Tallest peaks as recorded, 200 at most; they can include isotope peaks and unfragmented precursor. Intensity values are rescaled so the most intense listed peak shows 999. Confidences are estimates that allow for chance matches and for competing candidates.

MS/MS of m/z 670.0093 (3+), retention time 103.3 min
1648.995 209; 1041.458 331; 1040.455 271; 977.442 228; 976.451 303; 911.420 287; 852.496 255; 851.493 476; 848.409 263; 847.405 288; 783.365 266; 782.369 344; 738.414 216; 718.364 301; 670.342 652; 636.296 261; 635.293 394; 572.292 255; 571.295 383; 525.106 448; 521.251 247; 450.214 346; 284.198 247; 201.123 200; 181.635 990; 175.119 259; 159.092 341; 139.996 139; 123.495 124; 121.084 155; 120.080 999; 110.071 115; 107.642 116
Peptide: LGILGTGGSIVEEFNAQM[+15.9949]R
Probability correct: 0.90
Competing matches: none
PTMs: oxidation on M18; Calculated mass: 2007.0095 Da; Mass error: -1.7 ppm; Explained intensity: 64%; Cleavages seen: 7 of 18; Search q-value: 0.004
Interpreted peaks: [(120.080, "imm F"), (121.084, "imm F 13C"), (175.119, "y(1)+"), (201.123, "int(SI)"), (284.198, "b(3)+"), (450.214, "y(3)+"), (521.251, "y(4)+"), (571.295, "y(5)-CH4SO+"), (635.293, "y(5)+"), (636.296, "y(5)+ 13C"), (718.364, "y(6)-CH4SO+"), (738.414, "b(9)-H2O+"), (782.369, "y(6)+"), (783.365, "y(6)+ 13C"), (847.405, "y(7)-CH4SO+"), (848.409, "y(7)-CH4SO+ 13C"), (851.493, "b(10)-H2O+"), (852.496, "b(10)-H2O+ 13C"), (976.451, "y(8)-CH4SO+"), (1040.455, "y(8)+"), (1041.458, "y(8)+ 13C")]

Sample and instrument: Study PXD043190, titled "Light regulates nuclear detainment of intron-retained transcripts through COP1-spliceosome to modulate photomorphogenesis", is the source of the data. Derived from Arabidopsis thaliana. Sample conditions: genotype: DCS3 overexpression (HA tag); treatment: immunoprecipitation bait DCS3 (HA tag). The proteins were cleaved with trypsin. Instrument: Orbitrap Fusion (fragmentation by HCD).